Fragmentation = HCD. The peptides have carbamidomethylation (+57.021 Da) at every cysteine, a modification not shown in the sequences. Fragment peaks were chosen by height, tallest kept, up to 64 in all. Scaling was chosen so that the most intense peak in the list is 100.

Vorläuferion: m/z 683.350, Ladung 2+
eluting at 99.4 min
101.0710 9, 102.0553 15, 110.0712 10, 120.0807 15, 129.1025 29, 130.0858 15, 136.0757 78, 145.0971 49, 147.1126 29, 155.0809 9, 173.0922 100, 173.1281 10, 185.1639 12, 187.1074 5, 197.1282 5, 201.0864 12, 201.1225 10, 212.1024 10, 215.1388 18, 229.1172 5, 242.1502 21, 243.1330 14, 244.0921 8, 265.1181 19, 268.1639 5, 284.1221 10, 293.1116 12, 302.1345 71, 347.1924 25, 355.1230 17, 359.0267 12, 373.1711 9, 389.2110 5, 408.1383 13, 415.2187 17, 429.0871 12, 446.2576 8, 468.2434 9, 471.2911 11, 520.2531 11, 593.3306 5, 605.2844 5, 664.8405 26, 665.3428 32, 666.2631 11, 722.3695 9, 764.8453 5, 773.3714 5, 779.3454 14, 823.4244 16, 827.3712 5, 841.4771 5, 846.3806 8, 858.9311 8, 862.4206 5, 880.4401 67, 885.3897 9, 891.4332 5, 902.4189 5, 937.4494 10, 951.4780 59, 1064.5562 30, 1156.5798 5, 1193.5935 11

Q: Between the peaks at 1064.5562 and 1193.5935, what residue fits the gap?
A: The difference is 129.0373, which corresponds to glutamate (E), residue mass 129.0426.

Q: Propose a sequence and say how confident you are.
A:
1. TAELAGTEFVAEK (99%)

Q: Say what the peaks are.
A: immonium E 102.0553, immonium F 120.0807, y_1-H2O+ 129.1025, y_1-NH3+ 130.0858, a_2+ 145.0971, y_1+ 147.1126, b_2-H2O+ 155.0809, b_2+ 173.0922, internal AE 201.0864, internal EL-CO 215.1388, internal LAG 242.1502, internal EL 243.1330, b_3-H2O+ 284.1221, b_3+ 302.1345, y_3+ 347.1924, b_4+ 415.2187, y_4+ 446.2576, b_5-H2O+ 468.2434, y_5+ 593.3306, y_6+ 722.3695, b_8+ 773.3714, y_7+ 823.4244, y_8-H2O+ 862.4206, y_8+ 880.4401, b_9-H2O+ 902.4189, y_9+ 951.4780, y_10+ 1064.5562, y_11+ 1193.5935

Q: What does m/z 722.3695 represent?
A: The peak at m/z 722.3695 is y_6+: the last 6 residues (EFVAEK), charge 1+.

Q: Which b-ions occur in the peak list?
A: b2, b3, b4 and b8.